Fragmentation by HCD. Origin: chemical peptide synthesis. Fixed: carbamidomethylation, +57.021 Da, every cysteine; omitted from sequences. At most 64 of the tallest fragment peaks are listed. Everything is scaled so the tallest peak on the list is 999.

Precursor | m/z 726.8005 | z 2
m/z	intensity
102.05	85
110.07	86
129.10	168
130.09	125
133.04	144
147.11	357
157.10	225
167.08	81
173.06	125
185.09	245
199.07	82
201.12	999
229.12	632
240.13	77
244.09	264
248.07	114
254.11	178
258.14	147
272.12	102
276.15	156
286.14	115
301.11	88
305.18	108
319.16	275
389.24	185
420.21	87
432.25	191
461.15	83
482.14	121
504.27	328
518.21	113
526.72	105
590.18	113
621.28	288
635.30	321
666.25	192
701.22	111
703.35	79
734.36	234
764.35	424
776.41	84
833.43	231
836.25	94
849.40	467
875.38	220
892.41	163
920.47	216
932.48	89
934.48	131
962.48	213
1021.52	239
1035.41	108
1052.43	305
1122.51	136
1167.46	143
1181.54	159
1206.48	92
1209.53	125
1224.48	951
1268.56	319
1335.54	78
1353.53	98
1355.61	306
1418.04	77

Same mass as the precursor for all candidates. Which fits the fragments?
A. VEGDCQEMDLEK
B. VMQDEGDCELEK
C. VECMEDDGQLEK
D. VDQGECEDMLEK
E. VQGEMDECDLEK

VEGDCQEMDLEK, option A. Matching the b and y ions to the spectrum gives 14 for A, 4 for B, 6 for C, 6 for D and 5 for E.

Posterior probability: 99%
Assigned peaks:
ion	m/z
y1	147.11
y2	276.15
y3	389.24
y4	504.27
y5	635.30
y6	764.35
y7	892.41
y8	1052.43
y8^2	526.72
y9	1167.46
y10	1224.48
y11	1353.53
b2	229.12
b3	286.14
y1-H2O	129.10
y1-NH3	130.09
y7-NH3	875.38
y8-NH3	1035.41
y8-NH3^2	518.21
y10-H2O	1206.48
a2	201.12
a3	258.14
internal GD	173.06
internal GDCQ	461.15
imm. E	102.05
imm. C(cam)	133.04